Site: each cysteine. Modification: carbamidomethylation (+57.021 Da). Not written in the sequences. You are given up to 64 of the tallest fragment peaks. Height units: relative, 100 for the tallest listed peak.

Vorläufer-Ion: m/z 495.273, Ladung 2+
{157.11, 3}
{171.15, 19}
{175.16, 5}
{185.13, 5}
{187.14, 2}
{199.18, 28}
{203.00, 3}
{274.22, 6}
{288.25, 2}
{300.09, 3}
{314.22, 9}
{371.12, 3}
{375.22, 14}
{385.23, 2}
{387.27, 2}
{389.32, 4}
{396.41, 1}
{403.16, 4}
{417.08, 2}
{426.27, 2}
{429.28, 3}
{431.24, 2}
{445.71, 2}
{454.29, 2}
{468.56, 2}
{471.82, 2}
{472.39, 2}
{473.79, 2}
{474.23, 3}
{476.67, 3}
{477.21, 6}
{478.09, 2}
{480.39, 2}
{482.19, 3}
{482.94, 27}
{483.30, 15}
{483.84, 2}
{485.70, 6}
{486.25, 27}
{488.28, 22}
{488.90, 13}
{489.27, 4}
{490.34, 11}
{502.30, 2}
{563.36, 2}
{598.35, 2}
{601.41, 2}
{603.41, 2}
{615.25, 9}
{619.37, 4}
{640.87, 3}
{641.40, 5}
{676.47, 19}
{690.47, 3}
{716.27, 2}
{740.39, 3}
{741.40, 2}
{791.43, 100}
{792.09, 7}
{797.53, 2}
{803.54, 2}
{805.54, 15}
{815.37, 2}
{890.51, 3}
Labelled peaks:
ion	m/z
y1-H2O	157.11
a2	171.15
y1	175.16
b2	199.18
y2	274.22
b3	314.22
b4	371.12
y3	375.22
a5	474.23
parent-H2O²⁺	486.25
y4	488.28
b5	502.30
b6	615.25
y5	619.37
y6	676.47
y7	791.43
y8	890.51
Suggested sequence: VVDGMLTVR, probability 0.99
Modified residues: none
Formula: C42H76N12O13S
Share of listed intensity explained: 59%
Bond coverage: 8 of 8
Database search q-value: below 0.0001
Protein's organism: Prymnesium parvum
Observed mass: 988.531 Da
Order not fixed by the main ion series: none

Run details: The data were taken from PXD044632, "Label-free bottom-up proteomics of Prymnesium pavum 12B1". Sample source (organism): Prymnesium parvum. Protease for the digest: trypsin. Mass spectrometer Orbitrap Fusion, fragmentation CID. Low-resolution MS/MS; allow 0.5 m/z on fragment masses.